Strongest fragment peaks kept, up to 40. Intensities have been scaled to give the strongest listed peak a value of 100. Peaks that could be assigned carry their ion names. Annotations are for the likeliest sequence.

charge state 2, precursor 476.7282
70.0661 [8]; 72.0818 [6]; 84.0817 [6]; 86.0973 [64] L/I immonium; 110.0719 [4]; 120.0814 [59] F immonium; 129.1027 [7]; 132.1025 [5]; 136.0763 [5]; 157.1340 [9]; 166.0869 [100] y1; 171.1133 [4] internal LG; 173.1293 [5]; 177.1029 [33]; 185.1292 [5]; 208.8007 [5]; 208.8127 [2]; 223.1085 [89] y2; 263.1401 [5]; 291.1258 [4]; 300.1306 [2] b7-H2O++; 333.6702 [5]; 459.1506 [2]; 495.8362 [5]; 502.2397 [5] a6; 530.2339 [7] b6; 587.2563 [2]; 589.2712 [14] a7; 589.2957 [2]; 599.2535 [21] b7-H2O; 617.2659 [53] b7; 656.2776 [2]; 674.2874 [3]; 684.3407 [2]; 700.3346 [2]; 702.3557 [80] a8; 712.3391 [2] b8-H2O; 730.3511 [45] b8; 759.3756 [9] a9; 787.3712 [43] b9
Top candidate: GRDGGSSLGF, 0.90
PTMs: none; Chemical formula: C39H61N13O15; Precursor mass error: +0.9 ppm; Intensity explained: 82%; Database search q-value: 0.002; Protein: Insulin receptor (INSR, P06213); Position in protein: 1342-1351; Stretches of unproven order: G1-S6

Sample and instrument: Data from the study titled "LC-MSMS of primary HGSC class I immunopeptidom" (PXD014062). The sample comes from Homo sapiens. Tumor homogenized in CHAPS lysis buffer; MHC class I peptides immunoprecipitated with W6/32 antibody beads, dried; nano-LC C18 56-min gradient on Q Exactive HF, data-dependent top-20 MS/MS. Conditions of this sample: material: ovarian tumor tissue; clinical group: high-grade serous ovarian carcinoma; extract: MHC class I immunoprecipitated peptides (W6/32). Keep in mind that nobody digested this sample with a protease before measuring it. What were the spectra measured on? Q Exactive HF.